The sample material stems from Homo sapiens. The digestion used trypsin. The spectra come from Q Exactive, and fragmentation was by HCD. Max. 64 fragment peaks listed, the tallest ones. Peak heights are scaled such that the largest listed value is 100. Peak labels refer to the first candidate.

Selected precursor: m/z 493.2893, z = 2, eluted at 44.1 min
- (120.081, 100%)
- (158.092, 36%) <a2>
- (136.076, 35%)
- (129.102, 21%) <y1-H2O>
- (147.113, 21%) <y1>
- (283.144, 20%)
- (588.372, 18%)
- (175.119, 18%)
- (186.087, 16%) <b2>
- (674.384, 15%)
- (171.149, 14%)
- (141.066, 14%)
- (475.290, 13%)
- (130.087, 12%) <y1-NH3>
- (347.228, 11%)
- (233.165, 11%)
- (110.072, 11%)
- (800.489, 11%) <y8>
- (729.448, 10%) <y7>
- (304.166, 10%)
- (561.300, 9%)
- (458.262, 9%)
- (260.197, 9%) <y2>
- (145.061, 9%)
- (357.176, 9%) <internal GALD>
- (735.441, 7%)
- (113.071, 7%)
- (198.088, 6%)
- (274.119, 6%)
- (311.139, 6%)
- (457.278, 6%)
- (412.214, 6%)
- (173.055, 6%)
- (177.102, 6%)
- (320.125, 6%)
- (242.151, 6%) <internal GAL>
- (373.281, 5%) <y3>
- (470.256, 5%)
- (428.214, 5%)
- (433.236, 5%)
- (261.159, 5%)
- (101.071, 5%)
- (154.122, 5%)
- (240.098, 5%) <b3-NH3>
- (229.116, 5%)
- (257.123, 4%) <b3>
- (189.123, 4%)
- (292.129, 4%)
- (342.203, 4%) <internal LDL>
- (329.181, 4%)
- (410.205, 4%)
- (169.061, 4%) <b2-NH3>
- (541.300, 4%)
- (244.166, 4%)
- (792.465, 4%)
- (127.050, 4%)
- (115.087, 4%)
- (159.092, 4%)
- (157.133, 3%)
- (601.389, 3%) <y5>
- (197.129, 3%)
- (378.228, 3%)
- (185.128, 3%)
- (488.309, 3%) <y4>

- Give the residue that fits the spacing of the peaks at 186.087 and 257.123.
  The match is alanine (A): gap 71.036, residue mass 71.037.

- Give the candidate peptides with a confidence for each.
  1. NAAGALDLLK: high, 99%